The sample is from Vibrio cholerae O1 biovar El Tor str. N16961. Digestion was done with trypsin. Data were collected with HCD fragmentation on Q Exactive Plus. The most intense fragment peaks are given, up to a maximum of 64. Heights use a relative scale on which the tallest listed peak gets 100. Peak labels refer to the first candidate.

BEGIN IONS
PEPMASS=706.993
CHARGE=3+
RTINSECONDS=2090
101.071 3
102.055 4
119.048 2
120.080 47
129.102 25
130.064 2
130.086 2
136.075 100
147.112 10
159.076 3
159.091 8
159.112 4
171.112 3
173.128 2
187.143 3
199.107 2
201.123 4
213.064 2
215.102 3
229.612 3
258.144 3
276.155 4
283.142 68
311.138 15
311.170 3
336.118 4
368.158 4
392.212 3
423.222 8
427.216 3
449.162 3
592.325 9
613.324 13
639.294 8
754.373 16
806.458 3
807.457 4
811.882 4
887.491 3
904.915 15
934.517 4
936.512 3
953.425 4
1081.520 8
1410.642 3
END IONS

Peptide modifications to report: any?
None to report.

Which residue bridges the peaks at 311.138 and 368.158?
Spacing 57.020 -> glycine (G), residue mass 57.021.

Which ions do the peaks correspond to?
147.112 -> y_1 +K, 276.155 -> y_2 +E, 423.222 -> y_3 +F, 639.294 -> y_5 +SE, 953.425 -> y_7 +WQ, 1081.520 -> y_8 +K, 754.373 -> y_12++, 811.882 -> y_13++ +D, 904.915 -> y_15++ +GE, 311.138 -> b_2 +YF, 368.158 -> b_3 +G, 129.102 -> y_1-H2O, 130.086 -> y_1-NH3, 258.144 -> y_2-H2O, 283.142 -> a_2, 171.112 -> int PT-CO, 199.107 -> int PT, 427.216 -> int DPTL, 449.162 -> int FGED, 101.071 -> Q immonium, 102.055 -> E immonium, 120.080 -> F immonium, 136.075 -> Y immonium, 159.091 -> W immonium

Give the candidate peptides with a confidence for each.
YFGEDPTLDKWQSEFEK
Match probability: 99%

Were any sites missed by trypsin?
1 altogether: after K10.